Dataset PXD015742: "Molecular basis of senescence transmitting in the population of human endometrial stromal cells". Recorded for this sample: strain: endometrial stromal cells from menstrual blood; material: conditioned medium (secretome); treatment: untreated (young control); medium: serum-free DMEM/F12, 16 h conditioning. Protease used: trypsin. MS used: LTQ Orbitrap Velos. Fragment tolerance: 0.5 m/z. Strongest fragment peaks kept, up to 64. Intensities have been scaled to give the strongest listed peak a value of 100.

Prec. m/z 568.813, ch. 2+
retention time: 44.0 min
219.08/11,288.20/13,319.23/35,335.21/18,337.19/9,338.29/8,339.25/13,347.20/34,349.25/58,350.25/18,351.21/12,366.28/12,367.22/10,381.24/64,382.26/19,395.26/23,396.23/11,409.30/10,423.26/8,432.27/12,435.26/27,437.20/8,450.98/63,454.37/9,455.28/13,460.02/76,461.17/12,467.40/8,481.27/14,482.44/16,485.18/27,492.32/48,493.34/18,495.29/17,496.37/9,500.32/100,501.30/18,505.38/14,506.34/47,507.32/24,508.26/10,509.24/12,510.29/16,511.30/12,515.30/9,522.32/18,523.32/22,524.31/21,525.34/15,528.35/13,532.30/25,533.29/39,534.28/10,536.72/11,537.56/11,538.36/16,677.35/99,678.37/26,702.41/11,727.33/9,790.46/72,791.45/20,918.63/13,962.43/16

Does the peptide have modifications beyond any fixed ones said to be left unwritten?
Yes, it bears oxidation on M7.

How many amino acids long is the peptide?
9 residues in total.

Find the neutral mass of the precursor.
Using (m/z − 1.00728) × 2, the mass is 1135.611 Da.

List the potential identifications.
FAQLLEM(+15.99)LR
Chance of being right: 0.99

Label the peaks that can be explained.
b2 = 219.08; y2 = 288.20; a3 = 319.23; y5^2 = 339.25; b3 = 347.20; y3 = 435.26; y7^2 = 460.02; y8^2 = 495.29; y5 = 677.35; y5+i = 678.37; b6 = 702.41; y6 = 790.46; y6+i = 791.45; y7 = 918.63; b8 = 962.43

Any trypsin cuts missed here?
Count: 0.

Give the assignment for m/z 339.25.
m/z: 339.25 | Ion: y5^2 | Description: the last 5 residues (LEMLR), charge 2+

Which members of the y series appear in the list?
y2, y3, y5, y6, y7 and y8.

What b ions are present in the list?
b2, b3, b6 and b8.